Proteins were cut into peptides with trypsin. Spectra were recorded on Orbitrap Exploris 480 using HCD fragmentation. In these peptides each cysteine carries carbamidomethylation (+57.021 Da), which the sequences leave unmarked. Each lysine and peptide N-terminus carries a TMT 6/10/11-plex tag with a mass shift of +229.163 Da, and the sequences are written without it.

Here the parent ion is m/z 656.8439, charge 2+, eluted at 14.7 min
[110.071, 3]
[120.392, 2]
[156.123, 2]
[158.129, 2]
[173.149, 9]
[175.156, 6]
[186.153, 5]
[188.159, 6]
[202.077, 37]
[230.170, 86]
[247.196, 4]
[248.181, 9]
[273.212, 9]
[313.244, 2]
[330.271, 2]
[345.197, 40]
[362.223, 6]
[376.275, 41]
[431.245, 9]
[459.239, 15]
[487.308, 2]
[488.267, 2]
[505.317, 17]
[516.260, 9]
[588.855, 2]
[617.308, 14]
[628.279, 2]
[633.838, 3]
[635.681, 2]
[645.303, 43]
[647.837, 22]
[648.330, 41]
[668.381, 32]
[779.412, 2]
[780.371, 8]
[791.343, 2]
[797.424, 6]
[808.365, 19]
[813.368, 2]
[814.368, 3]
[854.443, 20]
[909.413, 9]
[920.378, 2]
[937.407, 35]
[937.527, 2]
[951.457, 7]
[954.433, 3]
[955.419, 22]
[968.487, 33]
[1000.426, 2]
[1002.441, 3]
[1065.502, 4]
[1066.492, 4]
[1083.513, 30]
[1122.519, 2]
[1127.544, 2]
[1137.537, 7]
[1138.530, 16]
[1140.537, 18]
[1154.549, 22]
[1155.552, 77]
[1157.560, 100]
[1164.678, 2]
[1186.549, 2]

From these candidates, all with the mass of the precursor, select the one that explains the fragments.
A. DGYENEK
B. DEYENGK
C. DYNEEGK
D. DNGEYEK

Option D, DNGEYEK. b and y ions matched to peaks: 6 for A, 4 for B, 4 for C and 12 for D.

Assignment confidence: 0.99
Ions assigned: 230.170 (whole tag), 345.197 (b1), 376.275 (y1), 431.245 (a2), 459.239 (b2), 487.308 (y2-H2O), 488.267 (a3), 505.317 (y2), 516.260 (b3), 617.308 (a4), 628.279 (b4-NH3), 645.303 (b4), 647.837 (parent-H2O++), 648.330 (parent-NH3++), 668.381 (y3), 779.412 (y4-H2O), 780.371 (a5), 791.343 (b5-NH3), 797.424 (y4), 808.365 (b5), 854.443 (y5), 909.413 (a6), 920.378 (b6-NH3), 937.407 (b6), 951.457 (y6-NH3), 968.487 (y6)